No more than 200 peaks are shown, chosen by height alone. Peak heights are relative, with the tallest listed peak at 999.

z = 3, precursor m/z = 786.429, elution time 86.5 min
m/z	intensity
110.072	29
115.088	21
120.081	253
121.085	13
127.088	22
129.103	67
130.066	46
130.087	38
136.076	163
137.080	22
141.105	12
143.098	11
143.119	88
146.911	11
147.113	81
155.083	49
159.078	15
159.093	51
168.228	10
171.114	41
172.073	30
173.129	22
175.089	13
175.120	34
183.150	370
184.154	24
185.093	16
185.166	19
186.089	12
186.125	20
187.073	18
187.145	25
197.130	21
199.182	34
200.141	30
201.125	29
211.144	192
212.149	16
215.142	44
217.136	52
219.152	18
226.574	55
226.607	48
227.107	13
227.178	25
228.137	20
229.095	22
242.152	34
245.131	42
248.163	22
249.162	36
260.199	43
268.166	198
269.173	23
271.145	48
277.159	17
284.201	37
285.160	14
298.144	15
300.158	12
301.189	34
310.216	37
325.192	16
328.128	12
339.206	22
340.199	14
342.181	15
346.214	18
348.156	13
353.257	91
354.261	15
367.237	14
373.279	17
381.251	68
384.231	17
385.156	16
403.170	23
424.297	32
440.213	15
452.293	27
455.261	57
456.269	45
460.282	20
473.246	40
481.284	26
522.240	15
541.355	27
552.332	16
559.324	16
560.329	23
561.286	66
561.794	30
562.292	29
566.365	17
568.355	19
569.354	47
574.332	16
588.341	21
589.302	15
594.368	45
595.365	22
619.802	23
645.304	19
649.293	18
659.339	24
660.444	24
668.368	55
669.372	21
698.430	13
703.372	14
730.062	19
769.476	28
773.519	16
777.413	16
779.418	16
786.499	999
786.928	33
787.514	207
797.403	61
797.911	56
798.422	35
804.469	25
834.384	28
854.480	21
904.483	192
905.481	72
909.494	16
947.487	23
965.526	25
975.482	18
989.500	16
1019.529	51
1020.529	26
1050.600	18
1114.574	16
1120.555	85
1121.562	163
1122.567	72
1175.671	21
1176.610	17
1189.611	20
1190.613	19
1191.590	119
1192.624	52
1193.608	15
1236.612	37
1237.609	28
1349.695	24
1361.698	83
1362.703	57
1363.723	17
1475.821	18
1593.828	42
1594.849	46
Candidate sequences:
* GLPIVGNLPFLDPDLHTYFTK, 0.99
Formula: C113H169N25O30; Calculated mass: 2356.2467 Da; Observed mass: 2356.265 Da
Fragment assignments: 120.081 is immonium F, 268.166 is b3, 136.076 is immonium Y, 1121.562 is y9, 353.257 is a4, 143.119 is a2, 147.113 is y1, 1122.567 is y9 isotope, 381.251 is b4, 129.103 is y1-H2O, 561.286 is y9²⁺, 797.403 is y13²⁺, 797.911 is y13²⁺ isotope, 1593.828 is y13, 171.114 is b2, 130.087 is y1-NH3, 310.216 is int. PIV, 1236.612 is y10, 110.072 is immonium H, 1237.609 is y10 isotope, 1349.695 is y11, 659.339 is y5, 248.163 is y2, 137.080 is immonium Y isotope, 909.494 is y7, 354.261 is a4 isotope, 367.237 is int. PIVG, 121.085 is immonium F isotope

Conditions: Species sampled: Arabidopsis thaliana. The study asks how state transitions affect thylakoid protein turnover in Arabidopsis. In vivo 15N labelling was used to measure turnover rates in wild type Col-0 and in stn7-1 and tap38-1 knockout mutants, which are locked in State I and State II respectively. Only two wild-type runs, at labelling time points T0 and T1, are present here. Sample conditions: strain: Col-0; genotype: wild type; treatment: 15N metabolic labelling. Digestion: trypsin. The instrument was Orbitrap Exploris 240, and the fragmentation method was HCD.